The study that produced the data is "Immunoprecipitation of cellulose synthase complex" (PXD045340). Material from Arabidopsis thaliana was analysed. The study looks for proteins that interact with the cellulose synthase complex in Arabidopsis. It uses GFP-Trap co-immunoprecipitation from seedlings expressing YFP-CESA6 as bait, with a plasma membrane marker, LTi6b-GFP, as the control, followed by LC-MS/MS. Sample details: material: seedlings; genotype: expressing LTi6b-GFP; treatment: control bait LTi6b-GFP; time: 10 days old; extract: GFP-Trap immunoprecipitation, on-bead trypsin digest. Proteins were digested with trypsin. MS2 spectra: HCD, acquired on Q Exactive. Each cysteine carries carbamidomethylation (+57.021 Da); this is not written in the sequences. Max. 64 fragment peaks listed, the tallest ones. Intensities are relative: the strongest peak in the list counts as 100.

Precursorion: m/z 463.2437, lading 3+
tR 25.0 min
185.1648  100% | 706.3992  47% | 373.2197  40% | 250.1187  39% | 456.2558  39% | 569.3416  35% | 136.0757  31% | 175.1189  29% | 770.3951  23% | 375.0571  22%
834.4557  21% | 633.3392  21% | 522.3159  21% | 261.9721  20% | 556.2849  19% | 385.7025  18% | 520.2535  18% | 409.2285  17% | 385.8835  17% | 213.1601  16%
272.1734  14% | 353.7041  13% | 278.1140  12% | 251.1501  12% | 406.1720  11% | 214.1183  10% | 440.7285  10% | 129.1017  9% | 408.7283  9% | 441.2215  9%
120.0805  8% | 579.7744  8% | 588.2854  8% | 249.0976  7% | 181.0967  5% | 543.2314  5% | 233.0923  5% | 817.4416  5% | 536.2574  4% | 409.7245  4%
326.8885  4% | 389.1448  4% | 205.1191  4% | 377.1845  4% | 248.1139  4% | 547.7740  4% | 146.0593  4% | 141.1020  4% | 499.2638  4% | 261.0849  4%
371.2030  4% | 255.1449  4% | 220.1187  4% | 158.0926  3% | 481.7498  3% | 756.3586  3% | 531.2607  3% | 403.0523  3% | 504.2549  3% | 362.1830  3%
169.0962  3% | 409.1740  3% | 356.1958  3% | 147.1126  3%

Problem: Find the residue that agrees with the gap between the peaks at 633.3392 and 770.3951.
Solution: The step is 137.0559; histidine (H) has residue mass 137.0589 and matches it.

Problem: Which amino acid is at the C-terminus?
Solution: R, that is, arginine.

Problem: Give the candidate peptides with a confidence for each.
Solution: LVNYQHLM[+15.9949]PTR
Match probability: 98%
Lower-ranked matches: none

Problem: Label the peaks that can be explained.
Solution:
ion	m/z
y1	175.1189
y3	373.2197
y4	520.2535
y5	633.3392
y6	770.3951
y6^2	385.7025
y8^2	531.2607
y9^2	588.2854
b2	213.1601
y1-NH3	158.0926
y3-NH3	356.1958
y4-CH4SO	456.2558
y5-CH4SO	569.3416
y6-CH4SO	706.3992
y6-CH4SO^2	353.7041
y7-CH4SO	834.4557
y7-H2O^2	440.7285
y7-NH3^2	441.2215
y8-CH4SO^2	499.2638
y9-CH4SO^2	556.2849
y9-NH3^2	579.7744
b9-H2O^2	547.7740
a2	185.1648
internal VN	214.1183
internal NY-CO	250.1187
internal HL	251.1501
internal NY	278.1140
internal VNY	377.1845
internal NYQ	406.1720
internal NYQH	543.2314
imm. Y	136.0757